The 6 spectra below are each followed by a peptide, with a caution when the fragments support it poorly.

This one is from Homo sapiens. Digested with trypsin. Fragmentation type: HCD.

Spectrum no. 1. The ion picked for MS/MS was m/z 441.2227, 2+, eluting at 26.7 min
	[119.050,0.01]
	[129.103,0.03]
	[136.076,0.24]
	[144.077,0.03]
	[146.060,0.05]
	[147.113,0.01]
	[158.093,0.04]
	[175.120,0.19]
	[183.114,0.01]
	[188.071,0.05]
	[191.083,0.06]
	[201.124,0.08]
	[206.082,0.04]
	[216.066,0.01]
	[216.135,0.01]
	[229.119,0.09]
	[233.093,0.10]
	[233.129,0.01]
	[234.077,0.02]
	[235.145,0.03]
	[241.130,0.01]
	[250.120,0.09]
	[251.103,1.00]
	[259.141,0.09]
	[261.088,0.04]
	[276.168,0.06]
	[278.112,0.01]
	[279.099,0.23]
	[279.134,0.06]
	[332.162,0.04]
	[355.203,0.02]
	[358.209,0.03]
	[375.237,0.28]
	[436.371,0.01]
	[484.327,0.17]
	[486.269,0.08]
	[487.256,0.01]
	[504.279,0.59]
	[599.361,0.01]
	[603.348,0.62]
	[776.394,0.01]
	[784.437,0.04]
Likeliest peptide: N(deam)YVEVTR
How sure: near certain, 99%
Other candidates: nothing close
Fragment matches: 136.076 -> immonium Y | 158.093 -> y1-NH3 | 175.120 -> y1 | 183.114 -> internal VT-H2O | 201.124 -> internal VT | 229.119 -> internal VE | 251.103 -> a2 | 259.141 -> y2-NH3 | 261.088 -> b2-H2O | 276.168 -> y2 | 279.099 -> b2 | 358.209 -> y3-NH3 | 375.237 -> y3 | 486.269 -> y4-H2O | 487.256 -> y4-NH3 | 504.279 -> y4 | 603.348 -> y5

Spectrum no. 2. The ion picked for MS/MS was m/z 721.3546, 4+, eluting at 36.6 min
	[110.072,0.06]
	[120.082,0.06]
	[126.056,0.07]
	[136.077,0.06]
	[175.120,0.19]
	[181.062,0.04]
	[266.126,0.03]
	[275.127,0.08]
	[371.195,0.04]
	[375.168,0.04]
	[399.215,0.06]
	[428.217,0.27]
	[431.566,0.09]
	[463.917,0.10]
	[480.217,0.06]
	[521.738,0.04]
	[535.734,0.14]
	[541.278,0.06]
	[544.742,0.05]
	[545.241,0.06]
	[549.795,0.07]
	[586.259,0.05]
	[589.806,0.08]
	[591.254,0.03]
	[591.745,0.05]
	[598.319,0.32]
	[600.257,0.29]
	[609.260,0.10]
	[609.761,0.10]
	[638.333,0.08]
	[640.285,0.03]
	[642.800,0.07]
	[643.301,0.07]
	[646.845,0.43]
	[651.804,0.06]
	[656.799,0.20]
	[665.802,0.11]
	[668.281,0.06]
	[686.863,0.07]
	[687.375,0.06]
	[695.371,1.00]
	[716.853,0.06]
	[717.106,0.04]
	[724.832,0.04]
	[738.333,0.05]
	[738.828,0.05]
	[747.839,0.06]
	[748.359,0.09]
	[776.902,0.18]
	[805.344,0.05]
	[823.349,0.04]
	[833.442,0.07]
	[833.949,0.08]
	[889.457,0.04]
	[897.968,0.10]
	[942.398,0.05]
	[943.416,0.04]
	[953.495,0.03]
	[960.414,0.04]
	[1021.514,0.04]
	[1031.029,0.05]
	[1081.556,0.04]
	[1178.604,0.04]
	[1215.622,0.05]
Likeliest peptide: ESGFQHHHQELYPPPPPRPSYPER
How sure: very likely, 90%
Other candidates: nothing close
Fragment matches: 110.072 -> immonium H | 120.082 -> immonium F | 136.077 -> immonium Y | 175.120 -> y1 | 266.126 -> internal QH | 275.127 -> internal HH | 371.195 -> internal QEL | 399.215 -> y10^3 | 431.566 -> y11^3 | 463.917 -> y12^3 | 535.734 -> b9-H2O^2 | 541.278 -> y9-NH3^2 | 544.742 -> b9^2 | 545.241 -> b9^2 M+1 | 549.795 -> y9^2 | 589.806 -> y10-NH3^2 | 598.319 -> y10^2 | 600.257 -> b10-H2O^2 | 609.260 -> b10^2 | 609.761 -> b10^2 M+1 | 638.333 -> y11-NH3^2 | 646.845 -> y11^2 | 656.799 -> b11-H2O^2 | 665.802 -> b11^2 | 668.281 -> b6-H2O | 686.863 -> y12-NH3^2 | 695.371 -> y12^2 | 716.853 -> precursor-H2O^4 | 717.106 -> precursor-H2O^4 M+1 | 738.333 -> b12-H2O^2 | 738.828 -> b12-NH3^2 | 748.359 -> y6 | 776.902 -> y13^2 | 805.344 -> b7-H2O | 823.349 -> b7 | 833.442 -> y14^2 | 833.949 -> y14^2 M+1 | 889.457 -> y15-NH3^2 | 897.968 -> y15^2 | 942.398 -> b8-H2O | 953.495 -> y16-NH3^2 | 960.414 -> b8 | 1021.514 -> y17-H2O^2 | 1081.556 -> y9-NH3 | 1178.604 -> y10-NH3

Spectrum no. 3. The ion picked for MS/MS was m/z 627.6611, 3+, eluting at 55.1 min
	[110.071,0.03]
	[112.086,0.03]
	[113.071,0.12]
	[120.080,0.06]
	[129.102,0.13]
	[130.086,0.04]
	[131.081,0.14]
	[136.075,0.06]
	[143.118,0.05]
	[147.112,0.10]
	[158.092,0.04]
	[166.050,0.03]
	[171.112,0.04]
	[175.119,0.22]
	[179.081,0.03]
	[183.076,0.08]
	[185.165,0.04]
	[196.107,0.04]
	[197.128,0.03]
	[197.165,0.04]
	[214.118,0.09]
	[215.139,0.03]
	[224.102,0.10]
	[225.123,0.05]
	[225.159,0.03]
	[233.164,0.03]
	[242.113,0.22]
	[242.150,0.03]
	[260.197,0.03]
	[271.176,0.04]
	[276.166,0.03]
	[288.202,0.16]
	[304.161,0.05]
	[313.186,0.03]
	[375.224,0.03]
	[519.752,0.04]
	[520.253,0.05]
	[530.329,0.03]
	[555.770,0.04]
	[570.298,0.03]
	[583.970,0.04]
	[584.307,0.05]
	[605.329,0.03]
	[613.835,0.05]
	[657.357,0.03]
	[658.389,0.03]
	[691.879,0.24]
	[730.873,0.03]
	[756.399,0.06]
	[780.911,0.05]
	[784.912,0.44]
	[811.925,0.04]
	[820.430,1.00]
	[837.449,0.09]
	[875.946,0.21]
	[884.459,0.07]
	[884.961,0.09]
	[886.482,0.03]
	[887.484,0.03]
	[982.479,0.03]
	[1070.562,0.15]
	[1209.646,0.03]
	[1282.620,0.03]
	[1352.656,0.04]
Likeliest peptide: (ac)-AQAGEGVRPSPMQLELR
How sure: near certain, 99%
Other candidates: nothing close
Fragment matches: 112.086 -> immonium R-NH3 | 158.092 -> y1-NH3 | 175.119 -> y1 | 214.118 -> a2 | 224.102 -> b2-H2O | 242.113 -> b2 | 242.150 -> internal QL | 271.176 -> y2-NH3 | 288.202 -> y2 | 530.329 -> y4 | 605.329 -> y10-NH3^2 | 613.835 -> y10^2 | 658.389 -> y5 | 691.879 -> y12^2 | 756.399 -> y13^2 | 784.912 -> y14^2 | 811.925 -> y15-NH3^2 | 820.430 -> y15^2 | 875.946 -> y16-NH3^2 | 884.459 -> y16^2 | 884.961 -> y16^2 M+1 | 886.482 -> y7 | 887.484 -> y7 M+1 | 1070.562 -> y9 | 1209.646 -> y10-NH3

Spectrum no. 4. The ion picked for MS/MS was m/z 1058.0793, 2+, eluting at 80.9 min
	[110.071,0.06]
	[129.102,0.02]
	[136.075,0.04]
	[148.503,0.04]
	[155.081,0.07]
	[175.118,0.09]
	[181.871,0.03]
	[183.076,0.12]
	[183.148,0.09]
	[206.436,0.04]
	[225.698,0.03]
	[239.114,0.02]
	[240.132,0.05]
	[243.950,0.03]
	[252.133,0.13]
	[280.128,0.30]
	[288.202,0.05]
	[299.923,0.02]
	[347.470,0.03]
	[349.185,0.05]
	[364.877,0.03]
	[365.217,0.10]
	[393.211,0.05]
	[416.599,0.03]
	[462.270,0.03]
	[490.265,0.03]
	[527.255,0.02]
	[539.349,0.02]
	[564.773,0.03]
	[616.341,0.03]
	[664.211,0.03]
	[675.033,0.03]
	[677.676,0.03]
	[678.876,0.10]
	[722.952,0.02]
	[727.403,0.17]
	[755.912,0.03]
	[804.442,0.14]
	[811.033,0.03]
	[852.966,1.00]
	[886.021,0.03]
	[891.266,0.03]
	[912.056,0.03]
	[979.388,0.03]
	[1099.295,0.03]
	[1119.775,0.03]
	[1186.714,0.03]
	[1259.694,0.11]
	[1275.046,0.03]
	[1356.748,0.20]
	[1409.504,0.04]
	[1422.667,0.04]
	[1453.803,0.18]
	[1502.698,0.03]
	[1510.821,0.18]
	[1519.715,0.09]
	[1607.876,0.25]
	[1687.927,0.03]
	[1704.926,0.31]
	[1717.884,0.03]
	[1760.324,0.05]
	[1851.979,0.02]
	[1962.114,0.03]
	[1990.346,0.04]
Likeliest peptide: (ac)-TGPLPPGPPPEIVIYQELR
How sure: very likely, 90%
Other candidates: nothing close
Fragment matches: 136.075 -> immonium Y | 155.081 -> internal GP | 175.118 -> y1 | 183.076 -> b2-H2O | 252.133 -> internal PPG | 280.128 -> b3-H2O | 288.202 -> y2 | 349.185 -> internal PPGP | 365.217 -> internal GPLP | 393.211 -> b4-H2O | 462.270 -> internal PLPPG | 490.265 -> b5-H2O | 678.876 -> y11^2 | 727.403 -> y12^2 | 755.912 -> y13^2 | 804.442 -> y14^2 | 852.966 -> y15^2 | 1259.694 -> y10 | 1356.748 -> y11 | 1453.803 -> y12 | 1510.821 -> y13 | 1607.876 -> y14 | 1704.926 -> y15

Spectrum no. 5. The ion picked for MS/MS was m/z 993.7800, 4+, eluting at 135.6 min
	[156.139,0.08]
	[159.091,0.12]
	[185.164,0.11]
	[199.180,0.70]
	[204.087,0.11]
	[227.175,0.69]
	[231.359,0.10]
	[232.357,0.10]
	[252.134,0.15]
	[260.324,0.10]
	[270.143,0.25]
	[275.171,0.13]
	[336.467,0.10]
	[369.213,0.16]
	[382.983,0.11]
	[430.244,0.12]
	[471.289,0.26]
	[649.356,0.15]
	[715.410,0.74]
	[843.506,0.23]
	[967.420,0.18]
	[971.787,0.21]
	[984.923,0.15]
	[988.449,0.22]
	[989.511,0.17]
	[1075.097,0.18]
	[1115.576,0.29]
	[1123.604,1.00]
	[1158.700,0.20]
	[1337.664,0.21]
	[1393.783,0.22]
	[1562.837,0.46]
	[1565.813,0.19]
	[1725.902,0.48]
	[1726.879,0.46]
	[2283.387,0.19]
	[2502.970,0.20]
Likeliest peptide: LLLSEVDSHPLSSLAYPTAVNWNAYATTIKPFPVQK with an M+1 precursor
How sure: very likely, 90%
Other candidates: nothing close
Fragment matches: 159.091 -> immonium W | 199.180 -> a2 | 227.175 -> b2 | 252.134 -> internal PTA-H2O | 270.143 -> internal PTA | 275.171 -> y2 | 369.213 -> internal PTAV | 471.289 -> y4 | 715.410 -> y6 | 843.506 -> y7 | 1123.604 -> y20^2 | 1562.837 -> b15 | 1725.902 -> b16

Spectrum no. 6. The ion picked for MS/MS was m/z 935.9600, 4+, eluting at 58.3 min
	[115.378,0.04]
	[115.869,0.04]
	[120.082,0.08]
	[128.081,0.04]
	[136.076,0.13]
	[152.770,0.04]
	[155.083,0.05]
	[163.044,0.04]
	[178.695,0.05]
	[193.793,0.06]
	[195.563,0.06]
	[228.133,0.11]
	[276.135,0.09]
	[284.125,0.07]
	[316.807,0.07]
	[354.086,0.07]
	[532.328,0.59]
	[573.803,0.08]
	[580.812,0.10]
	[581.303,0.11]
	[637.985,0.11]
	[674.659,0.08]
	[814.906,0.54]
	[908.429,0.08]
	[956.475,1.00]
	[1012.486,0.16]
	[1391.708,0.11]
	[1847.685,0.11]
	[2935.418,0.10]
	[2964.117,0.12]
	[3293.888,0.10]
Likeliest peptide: LNLLQ(deam)SHPQEVMYFQPGEPFGSVEDDHIPFLR
How sure: long shot, 25%
Other candidates: LNLLQSHPQ(deam)EVMYFQPGEPFGSVEDDHIPFLR (long shot, 20%); LN(deam)LLQSHPQEVMYFQPGEPFGSVEDDHIPFLR (long shot, 10%)
Positional isomers that this scan does not fully resolve.
Fragment matches, taking the likeliest candidate: 120.082 -> immonium F | 136.076 -> immonium Y | 155.083 -> internal PG | 228.133 -> b2 | 276.135 -> internal FQ | 284.125 -> internal PGE | 532.328 -> y4 | 581.303 -> b10^2 | 637.985 -> y17^3 | 814.906 -> y14^2 | 956.475 -> y17^2 | 1391.708 -> b12